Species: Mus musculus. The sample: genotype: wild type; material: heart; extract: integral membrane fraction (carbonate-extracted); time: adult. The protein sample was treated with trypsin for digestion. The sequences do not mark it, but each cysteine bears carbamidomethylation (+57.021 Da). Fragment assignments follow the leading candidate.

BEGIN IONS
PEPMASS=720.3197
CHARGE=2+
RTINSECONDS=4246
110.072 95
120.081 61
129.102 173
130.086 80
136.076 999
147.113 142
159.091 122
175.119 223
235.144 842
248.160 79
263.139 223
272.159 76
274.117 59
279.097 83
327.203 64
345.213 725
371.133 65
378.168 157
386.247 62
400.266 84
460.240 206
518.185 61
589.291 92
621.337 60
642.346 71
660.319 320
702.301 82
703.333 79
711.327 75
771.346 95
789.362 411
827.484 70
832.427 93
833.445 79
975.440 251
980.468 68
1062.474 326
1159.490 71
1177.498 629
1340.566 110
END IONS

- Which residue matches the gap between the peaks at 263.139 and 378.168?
  The difference is 115.029, which corresponds to aspartate (D), residue mass 115.027.

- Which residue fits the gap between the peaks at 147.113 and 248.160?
  Difference 101.047, in line with threonine (T) (residue mass 101.048).

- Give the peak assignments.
  147.113: y1; 248.160: y2; 345.213: y3; 460.240: y4; 660.319: y6; 789.362: y7; 975.440: y8; 1062.474: y9; 1177.498: y10; 1340.566: y11; 263.139: b2; 378.168: b3; 129.102: y1-H2O; 130.086: y1-NH3; 327.203: y3-H2O; 771.346: y7-H2O; 1159.490: y10-H2O; 235.144: a2; 274.117: int. SW; 279.097: int. YD; 518.185: int. DSWE; 136.076: Y immonium; 159.091: W immonium

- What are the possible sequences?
  VYDSWEAEDPTK 0.99

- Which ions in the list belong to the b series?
  b2 and b3.